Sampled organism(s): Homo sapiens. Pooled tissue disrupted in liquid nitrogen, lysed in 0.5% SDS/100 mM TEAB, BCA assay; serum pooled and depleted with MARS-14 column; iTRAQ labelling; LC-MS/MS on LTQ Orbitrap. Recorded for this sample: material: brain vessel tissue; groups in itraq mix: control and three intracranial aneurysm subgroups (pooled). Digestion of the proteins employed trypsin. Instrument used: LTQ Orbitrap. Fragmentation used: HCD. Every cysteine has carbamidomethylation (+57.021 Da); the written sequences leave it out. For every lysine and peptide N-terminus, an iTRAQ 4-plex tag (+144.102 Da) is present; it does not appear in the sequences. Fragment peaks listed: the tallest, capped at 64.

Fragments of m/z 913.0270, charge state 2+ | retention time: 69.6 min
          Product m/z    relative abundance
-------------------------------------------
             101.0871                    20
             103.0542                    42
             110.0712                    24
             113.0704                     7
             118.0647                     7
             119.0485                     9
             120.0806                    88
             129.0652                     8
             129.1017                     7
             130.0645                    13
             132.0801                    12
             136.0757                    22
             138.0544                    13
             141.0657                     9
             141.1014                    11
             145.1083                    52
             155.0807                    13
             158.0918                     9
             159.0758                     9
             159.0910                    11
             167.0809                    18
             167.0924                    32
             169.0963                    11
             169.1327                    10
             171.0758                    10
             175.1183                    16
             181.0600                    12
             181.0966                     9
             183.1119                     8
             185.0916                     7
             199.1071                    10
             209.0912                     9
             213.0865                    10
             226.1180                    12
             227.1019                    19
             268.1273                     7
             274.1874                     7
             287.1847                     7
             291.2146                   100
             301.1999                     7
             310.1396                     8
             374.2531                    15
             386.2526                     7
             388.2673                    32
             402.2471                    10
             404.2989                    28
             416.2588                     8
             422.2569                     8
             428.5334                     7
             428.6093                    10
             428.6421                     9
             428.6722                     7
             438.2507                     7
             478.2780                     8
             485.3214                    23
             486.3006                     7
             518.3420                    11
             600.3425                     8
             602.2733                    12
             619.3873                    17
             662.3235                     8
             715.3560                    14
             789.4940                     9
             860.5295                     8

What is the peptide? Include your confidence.
YLGPQYVAGITNLK
Confidence: 0.99

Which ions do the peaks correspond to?
291.2146  y1
404.2989  y2
518.3420  y3
619.3873  y4
789.4940  y6
860.5295  y7
478.2780  b3
274.1874  y1-NH3
422.2569  y7-NH3²⁺
136.0757  imm. Y
145.1083  intact tag

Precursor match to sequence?
That is an error of +0.3 ppm, since the calculated m/z is 913.0267.

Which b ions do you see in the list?
b3.